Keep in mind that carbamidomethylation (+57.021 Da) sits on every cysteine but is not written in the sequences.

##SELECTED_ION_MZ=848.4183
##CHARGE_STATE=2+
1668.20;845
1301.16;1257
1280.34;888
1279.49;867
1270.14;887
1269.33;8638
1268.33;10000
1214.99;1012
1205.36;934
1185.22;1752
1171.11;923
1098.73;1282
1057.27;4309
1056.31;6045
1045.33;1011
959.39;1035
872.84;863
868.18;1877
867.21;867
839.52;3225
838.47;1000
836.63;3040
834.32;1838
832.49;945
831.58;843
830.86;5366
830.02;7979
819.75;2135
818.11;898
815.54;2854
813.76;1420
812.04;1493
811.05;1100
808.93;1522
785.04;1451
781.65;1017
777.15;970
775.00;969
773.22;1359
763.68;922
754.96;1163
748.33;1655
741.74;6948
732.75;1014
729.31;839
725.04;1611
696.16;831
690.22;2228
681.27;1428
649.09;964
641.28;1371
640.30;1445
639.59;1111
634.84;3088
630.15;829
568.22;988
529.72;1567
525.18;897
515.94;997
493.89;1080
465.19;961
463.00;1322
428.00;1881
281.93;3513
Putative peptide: LSVQPDPGEENLQNR
Assignment confidence: very strong, 99%
Modified residues: none
Molecular formula: C70H114N22O27
Intensity explained: 39%
Source protein: Long-chain-alcohol oxidase (KP509_14G034300, A0A8T2T8V3)
Protein's organism: Ceratopteris richardii
Observed mass: 1694.822 Da
Residues the ladder does not order: L1-S2, V3-Q4, G8-E9, E10-L12, Q13-R15
Fragment assignments: y11 = 1268.33, y11 iso1 = 1269.33, y9 = 1056.31, y9 iso1 = 1057.27, b3-H2O = 281.93, parent-H2O^2 = 839.52, y11^2 = 634.84, b4 = 428.00, y13^2 = 748.33, b6 = 640.30, y6 = 773.22, y8 = 959.39, b8-NH3 = 777.15, y10 = 1171.11, b5 = 525.18, b12 = 1279.49

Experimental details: Origin (species): Ceratopteris richardii. Conditions of this sample: run type: fraction series; material: frond extract; extract: native extract, size exclusion chromatography. Cleaved with trypsin. Instrument: Orbitrap Fusion. Fragments were measured at unit resolution, so match them within 0.5 m/z.